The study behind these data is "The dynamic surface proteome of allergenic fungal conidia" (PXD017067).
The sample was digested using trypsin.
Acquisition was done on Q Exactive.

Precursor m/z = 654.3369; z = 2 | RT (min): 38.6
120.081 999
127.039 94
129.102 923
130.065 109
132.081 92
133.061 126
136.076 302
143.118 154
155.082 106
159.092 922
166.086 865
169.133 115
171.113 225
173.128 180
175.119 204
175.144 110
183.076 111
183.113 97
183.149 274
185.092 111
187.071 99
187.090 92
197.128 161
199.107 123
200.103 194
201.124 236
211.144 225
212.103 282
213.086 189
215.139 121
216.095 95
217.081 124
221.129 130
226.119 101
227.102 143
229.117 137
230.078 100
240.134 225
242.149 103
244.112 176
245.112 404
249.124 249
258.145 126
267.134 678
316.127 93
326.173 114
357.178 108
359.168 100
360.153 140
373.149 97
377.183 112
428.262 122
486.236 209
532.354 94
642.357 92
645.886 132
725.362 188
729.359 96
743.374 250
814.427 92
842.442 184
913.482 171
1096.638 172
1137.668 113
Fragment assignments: 166.086 y1 +F, 267.134 y2 +T, 171.113 b2 +LG, 486.236 b4 +WE, 743.374 b6 +KE, 842.442 b7 +V, 913.482 b8 +A, 249.124 y2-H2O, 377.183 y3-H2O, 725.362 b6-H2O, 143.118 a2, 373.149 int(GWE), 120.081 imm. F, 159.092 imm. W
ID: LGWEKEVAQTF, probability 0.99
Modified residues: none
Elemental formula: C61H90N14O18
Calculated mass: 1306.6558 Da
Bond coverage: 7 of 10
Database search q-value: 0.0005
Protein match: CENP-V/GFA domain-containing protein (AA0117_g12246, A0A177DCA8)
Position in protein: 124-134